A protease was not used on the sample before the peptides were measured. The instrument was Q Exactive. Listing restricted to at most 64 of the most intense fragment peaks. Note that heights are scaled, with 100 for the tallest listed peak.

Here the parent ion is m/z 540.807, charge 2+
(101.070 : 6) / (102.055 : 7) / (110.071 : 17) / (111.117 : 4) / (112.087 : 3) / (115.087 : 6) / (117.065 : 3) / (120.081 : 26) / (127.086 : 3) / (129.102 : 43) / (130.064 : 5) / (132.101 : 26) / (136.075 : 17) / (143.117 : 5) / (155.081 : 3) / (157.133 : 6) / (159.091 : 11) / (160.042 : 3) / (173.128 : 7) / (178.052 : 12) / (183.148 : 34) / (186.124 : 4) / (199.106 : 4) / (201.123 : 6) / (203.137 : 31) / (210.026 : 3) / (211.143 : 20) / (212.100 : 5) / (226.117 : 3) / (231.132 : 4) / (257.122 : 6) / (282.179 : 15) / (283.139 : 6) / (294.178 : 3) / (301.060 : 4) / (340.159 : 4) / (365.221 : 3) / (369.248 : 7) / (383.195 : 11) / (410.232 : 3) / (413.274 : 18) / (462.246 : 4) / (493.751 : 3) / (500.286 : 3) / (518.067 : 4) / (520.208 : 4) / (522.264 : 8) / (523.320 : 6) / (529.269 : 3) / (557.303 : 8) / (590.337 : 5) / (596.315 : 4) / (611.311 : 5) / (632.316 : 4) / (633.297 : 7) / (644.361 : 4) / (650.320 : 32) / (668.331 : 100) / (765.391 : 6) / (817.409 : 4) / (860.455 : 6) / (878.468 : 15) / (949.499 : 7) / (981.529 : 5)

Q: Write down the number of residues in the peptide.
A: Length: 12 residues.

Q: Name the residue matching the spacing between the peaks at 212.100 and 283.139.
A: For a gap of 71.039, the match is alanine (A), with residue mass 71.037.

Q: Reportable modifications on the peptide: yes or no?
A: No modification to report.

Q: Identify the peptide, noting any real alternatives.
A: GPGAGSLQPLAL, 99%

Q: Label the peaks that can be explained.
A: b8 668.331 | internal-PL-CO 183.148 | b8-H2O 650.320 | y2 203.137 | y1 132.101 | internal-PL 211.143 | y4 413.274 | internal-PLA 282.179 | b10 878.468 | b7-H2O 522.264 | b11 949.499 | internal-SL-CO 173.128 | internal-SL 201.123 | b4 283.139 | b10-H2O 860.455 | b9 765.391 | Imm-Q 101.070 | b3 212.100 | b5 340.159 | a2 127.086 | b2 155.081 | internal-QP 226.117

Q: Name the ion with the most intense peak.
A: m/z: 668.331 | Ion: b8 | Description: the first 8 residues (GPGAGSLQ), charge 1+

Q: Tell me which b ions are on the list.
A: b2, b3, b4, b5, b8, b9, b10 and b11.

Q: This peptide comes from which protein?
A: Insulin (INS, P01308, Homo sapiens), residues 71 to 82.

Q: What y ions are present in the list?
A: y1, y2 and y4.